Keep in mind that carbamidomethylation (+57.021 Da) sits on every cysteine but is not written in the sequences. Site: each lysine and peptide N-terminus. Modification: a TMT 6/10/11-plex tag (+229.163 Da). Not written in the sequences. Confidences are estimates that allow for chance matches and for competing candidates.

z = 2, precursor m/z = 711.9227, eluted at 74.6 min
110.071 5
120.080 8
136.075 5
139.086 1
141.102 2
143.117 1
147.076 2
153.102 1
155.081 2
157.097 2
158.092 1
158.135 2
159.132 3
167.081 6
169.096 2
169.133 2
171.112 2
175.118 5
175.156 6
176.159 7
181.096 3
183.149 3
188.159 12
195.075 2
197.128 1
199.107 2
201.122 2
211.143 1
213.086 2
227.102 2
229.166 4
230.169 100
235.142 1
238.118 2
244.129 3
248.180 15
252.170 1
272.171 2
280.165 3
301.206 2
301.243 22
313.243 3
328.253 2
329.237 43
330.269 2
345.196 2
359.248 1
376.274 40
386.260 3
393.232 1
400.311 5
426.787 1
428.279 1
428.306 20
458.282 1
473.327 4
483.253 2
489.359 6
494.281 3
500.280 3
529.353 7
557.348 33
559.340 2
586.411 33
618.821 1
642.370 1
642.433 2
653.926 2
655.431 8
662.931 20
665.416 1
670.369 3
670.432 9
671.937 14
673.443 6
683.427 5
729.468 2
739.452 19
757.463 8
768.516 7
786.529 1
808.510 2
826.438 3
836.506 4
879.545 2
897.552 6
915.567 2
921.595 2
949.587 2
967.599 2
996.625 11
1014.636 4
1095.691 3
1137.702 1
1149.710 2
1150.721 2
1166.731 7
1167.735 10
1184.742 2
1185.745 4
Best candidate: VVELS[+79.9663]PLK, 0.99
PTMs: phosphorylation on S5
Bonds covered: 7 of 7
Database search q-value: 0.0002
Protein: Histone-lysine N-methyltransferase, H3 lysine-79 specific (DOT1L, Q8TEK3)
Position in protein: 293-300
Order not fixed by the main ion series: none
Peak labels:
183.149 internal-PL-CO
211.143 internal-PL
230.169 intact tag
301.243 a1
329.237 b1
359.248 y1-NH3
376.274 y1
400.311 a2
428.306 b2
489.359 y2
529.353 a3
557.348 b3
586.411 y3
642.433 a4
655.431 y4-H3PO4
662.931 precursor-H3PO4^2+
670.432 b4
739.452 b5-H3PO4
768.516 y5-H3PO4
836.506 b6-H3PO4
897.552 y6-H3PO4
949.587 b7-H3PO4
996.625 y7-H3PO4

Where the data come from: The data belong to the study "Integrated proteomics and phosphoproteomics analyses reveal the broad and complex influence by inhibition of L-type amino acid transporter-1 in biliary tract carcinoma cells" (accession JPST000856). This sample is of Homo sapiens origin. Sample conditions: strain: KKU-213; material: biliary tract cancer cells; extract: IMAC phosphopeptide enrichment. Proteolytic enzyme: trypsin. Acquisition instrument: Q Exactive.